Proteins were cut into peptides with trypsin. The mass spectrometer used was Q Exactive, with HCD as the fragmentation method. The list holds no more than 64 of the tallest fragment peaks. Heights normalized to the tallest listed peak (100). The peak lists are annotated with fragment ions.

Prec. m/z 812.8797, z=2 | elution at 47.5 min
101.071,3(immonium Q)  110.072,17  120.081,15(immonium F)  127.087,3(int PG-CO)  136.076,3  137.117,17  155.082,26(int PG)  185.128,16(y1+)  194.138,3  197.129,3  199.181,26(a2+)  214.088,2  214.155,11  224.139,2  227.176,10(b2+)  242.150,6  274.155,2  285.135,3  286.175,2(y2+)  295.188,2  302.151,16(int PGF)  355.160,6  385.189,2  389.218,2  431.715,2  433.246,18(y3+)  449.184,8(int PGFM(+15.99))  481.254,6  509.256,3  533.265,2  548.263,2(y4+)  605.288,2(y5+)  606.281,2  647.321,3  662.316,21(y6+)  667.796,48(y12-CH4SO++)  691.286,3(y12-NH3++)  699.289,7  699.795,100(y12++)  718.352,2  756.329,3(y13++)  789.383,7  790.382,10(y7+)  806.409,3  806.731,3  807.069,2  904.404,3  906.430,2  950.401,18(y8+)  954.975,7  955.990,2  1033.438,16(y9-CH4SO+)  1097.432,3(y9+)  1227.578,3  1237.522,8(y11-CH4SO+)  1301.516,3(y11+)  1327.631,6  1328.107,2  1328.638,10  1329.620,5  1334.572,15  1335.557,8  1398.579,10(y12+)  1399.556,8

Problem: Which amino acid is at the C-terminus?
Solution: R = arginine.

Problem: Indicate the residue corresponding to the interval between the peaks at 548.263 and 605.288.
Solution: The residue matching the gap of 57.025 is glycine (G), residue mass 57.021.

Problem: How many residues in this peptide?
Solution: Its length is 14 residues.

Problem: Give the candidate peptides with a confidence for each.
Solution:
1. IIPGFM(+15.99)C(+57.02)QGGDFTR(+10.01) (confident)

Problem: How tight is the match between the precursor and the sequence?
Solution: The computed m/z is 812.8779; the error is therefore +2.2 ppm.